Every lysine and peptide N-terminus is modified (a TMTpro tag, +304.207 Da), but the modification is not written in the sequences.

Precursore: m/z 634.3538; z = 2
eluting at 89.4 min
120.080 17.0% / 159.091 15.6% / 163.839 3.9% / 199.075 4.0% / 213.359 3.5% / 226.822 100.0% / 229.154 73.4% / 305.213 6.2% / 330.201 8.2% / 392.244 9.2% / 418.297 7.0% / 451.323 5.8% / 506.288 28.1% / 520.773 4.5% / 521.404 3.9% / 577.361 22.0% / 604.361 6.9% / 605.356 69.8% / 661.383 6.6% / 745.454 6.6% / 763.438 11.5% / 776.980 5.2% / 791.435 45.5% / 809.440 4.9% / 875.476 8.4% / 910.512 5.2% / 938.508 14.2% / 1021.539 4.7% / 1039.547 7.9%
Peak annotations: 229.154 = y2 +PL; 330.201 = y3 +T; 392.244 = b1 +S; 506.288 = b2 +N; 605.356 = b3 +V; 791.435 = b4 +W; 938.508 = b5 +F; 1039.547 = b6 +T; 1021.539 = b6-H2O; 577.361 = a3; 763.438 = a4; 910.512 = a5; 120.080 = immonium F; 159.091 = immonium W; 305.213 = cleaved tag
Interpretation: SNVWFTPL
Confidence: 99%
Other contenders: none in contention
Modified residues: only the fixed ones
Molecular formula: C55[13C]7H91N11[15N]2O15
Bonds covered: 6 of 7
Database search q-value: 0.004
Taxon: Bdellovibrio bacteriovorus
Precursor neutral mass: 1266.693 Da

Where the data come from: Proteins were proteolysed with trypsin. Spectrometer: Orbitrap Fusion Lumos.